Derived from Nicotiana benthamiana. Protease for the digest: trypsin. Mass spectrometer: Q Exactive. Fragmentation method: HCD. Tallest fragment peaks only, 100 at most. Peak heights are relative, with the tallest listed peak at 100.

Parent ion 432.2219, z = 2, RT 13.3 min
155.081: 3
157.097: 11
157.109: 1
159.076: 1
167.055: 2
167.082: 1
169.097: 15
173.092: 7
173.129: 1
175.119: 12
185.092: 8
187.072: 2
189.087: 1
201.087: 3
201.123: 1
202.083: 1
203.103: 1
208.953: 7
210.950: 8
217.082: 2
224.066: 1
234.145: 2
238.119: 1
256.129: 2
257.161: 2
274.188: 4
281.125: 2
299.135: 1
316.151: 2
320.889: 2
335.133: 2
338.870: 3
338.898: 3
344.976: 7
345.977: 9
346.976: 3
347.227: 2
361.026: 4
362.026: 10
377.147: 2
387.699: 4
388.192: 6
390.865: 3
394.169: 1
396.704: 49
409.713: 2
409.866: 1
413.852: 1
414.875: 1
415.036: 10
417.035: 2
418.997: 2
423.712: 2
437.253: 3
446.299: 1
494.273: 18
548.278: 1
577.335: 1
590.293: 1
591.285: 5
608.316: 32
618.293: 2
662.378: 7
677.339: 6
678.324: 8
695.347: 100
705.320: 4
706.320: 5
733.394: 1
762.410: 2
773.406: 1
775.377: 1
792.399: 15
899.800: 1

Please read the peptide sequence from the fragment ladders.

Precursor neutral mass is 862.429 Da (m/z 432.2219, charge state 2+).

y series read C-terminus first; origin at water plus a proton (19.018):
y1 175.119: +156.101 = R
y2 274.188: +99.069 = V
y3 437.253: +163.065 = Y
y4 494.273: +57.020 = G
y5 608.316: +114.043 = N
y6 695.347: +87.031 = S
y7 792.399: +97.052 = P
From the last y ion to the whole peptide (MH+): 71.04 = A

Series: b; read from: N-terminus; start: a proton (1.007):
b2 169.097: +168.090 = maybe A + P; order not shown
b3 256.129: +87.032 = S

Peptide matched to the spectrum: APSNGYVR, computed mass 862.430 Da.

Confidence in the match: confident, 99%
Peak labels: y(1) 175.119, y(2) 274.188, y(3) 437.253, y(4) 494.273, y(5) 608.316, y(6) 695.347, y(7) 792.399, y(7)²⁺ 396.704, b(2) 169.097, b(3) 256.129, y(1)-H2O 157.109, y(2)-NH3 257.161, y(5)-NH3 591.285, y(6)-H2O 677.339, y(6)-NH3 678.324, y(7)-NH3 775.377, y(7)-H2O²⁺ 387.699, y(7)-NH3²⁺ 388.192, b(3)-H2O 238.119, prec-NH3²⁺ 423.712, int(PS-CO) 157.097, int(PS-H2O) 167.082, int(PS) 185.092, int(SN) 202.083, int(PSN-H2O) 281.125, int(PSN) 299.135, int(NGY) 335.133, int(PSNGYV) 618.293